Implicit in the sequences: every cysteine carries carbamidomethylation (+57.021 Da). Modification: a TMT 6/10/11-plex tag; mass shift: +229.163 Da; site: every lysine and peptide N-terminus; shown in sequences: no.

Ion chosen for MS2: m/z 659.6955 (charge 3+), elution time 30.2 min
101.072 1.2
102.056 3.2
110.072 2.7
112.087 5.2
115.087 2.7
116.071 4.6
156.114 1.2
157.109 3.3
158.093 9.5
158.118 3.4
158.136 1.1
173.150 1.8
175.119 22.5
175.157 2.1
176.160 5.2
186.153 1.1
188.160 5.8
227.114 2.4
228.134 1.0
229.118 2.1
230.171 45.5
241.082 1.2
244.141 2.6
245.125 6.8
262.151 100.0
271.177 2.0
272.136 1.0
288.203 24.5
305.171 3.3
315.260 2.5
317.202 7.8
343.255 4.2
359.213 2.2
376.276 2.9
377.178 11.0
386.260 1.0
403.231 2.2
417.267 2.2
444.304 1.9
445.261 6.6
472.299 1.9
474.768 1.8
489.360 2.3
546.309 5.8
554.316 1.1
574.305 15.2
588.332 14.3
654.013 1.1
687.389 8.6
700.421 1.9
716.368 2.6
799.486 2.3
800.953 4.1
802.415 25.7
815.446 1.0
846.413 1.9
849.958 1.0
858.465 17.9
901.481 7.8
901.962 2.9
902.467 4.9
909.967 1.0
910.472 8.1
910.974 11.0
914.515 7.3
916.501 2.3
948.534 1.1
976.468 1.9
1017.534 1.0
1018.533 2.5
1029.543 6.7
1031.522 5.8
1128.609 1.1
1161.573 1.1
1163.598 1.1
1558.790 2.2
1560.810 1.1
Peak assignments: 175.119 -> y1 +R, 262.151 -> y2 +S, 377.178 -> y3 +D, 948.534 -> y6 +VKD, 474.768 -> y6^2+, 588.332 -> y8^2+ +VQ, 317.202 -> b1 +S, 445.261 -> b2 +Q, 574.305 -> b3 +E, 687.389 -> b4 +L, 802.415 -> b5 +D, 901.481 -> b6 +V, 1029.543 -> b7 +Q, 1128.609 -> b8 +V, 800.953 -> b10^2+ +KD, 858.465 -> b11^2+ +D, 157.109 -> y1-18, 158.093 -> y1-17, 244.141 -> y2-18, 245.125 -> y2-17, 849.958 -> b11-17^2+, 417.267 -> a2, 546.309 -> a3, 654.013 -> p-17^3+, 228.134 -> int. VQ, 229.118 -> int. LD, 700.421 -> int. QVKD, 101.072 -> imm. Q, 102.056 -> imm. E, 112.087 -> imm. R-17, 230.171 -> tag ion
Likeliest peptide: SQELDVQVKDDSR (prob. 0.99)
Calculated mass: 1976.0580 Da
Precursor mass error: +3.4 ppm
Matched intensity: 70%
Cleavages seen: 11 of 12
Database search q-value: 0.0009
Source protein: Extended synaptotagmin-1 (Esyt1, Q3U7R1)
Position in protein: 528-540
Observed mass: 1976.065 Da
Order not shown by the fragments: K9-D10

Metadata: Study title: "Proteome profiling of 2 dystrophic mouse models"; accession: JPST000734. The biological material was derived from Mus musculus. The sample: strain: C57BL/6 background; material: tibialis anterior muscle; health: mixed: healthy and Duchenne muscular dystrophy models; time: 80 weeks of age; multiplexed genotypes: wild type, mdx, mdx52 (3 mice each); fraction: IEF fraction 28. Digestion was done with trypsin. Instrument: Q Exactive, HCD.